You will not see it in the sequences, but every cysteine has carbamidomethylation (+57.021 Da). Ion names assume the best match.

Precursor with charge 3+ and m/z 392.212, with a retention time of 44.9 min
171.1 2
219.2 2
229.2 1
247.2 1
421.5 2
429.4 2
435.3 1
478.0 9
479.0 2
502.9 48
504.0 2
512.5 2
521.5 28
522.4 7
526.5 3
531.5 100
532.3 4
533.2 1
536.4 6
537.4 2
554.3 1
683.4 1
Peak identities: 429.4: y7(2+); 502.9: y8(2+); 531.5: y9(2+)
Call: LGFRPEEAQK
Conf.: strong
Backbone bonds with an ion: 3 of 9
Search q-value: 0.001
Observed mass: 1173.614 Da
Order taken from the database: R4-K10

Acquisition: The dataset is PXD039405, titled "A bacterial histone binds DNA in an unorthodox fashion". The digestion used trypsin. Fragmented by CID. Expect fragment mass errors of up to 0.5 m/z.